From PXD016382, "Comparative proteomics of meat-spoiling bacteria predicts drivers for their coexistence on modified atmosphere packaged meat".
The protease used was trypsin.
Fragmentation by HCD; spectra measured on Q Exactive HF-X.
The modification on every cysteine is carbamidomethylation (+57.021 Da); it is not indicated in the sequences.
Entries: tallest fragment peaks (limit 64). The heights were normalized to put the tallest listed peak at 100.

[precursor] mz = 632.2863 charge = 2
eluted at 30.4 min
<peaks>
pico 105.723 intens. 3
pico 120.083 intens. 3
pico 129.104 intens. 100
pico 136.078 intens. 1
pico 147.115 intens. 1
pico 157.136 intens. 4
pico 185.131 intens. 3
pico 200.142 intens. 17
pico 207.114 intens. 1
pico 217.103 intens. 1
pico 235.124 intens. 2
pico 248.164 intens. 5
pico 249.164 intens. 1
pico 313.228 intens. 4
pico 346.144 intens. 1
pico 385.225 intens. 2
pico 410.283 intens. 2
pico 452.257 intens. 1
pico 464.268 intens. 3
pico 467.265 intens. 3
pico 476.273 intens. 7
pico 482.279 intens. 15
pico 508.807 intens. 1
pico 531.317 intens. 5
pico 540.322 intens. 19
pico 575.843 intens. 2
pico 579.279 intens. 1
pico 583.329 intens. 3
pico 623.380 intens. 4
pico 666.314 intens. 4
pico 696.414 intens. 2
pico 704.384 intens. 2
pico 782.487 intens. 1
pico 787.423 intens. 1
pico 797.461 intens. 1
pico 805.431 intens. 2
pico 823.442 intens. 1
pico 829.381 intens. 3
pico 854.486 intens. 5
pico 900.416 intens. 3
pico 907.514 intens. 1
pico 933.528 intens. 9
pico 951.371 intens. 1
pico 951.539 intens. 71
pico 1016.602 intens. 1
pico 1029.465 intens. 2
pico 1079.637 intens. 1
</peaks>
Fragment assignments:
- imm F, 120.083
- imm Y, 136.078
- a2, 207.114
- b2-H2O, 217.103
- b3-H2O, 346.144
- y5, 579.279
- y6, 666.314
- y7, 829.381
- y8, 900.416
- y9, 1029.465
Possible identities:
1. FSEAYSSTSER, probable, 90%
Molecular formula: C53H78N14O22
Intensity explained: 6%
Bond coverage: 5 of 10
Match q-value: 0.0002
Protein's organism: Carnobacterium maltaromaticum
Observed mass: 1262.558 Da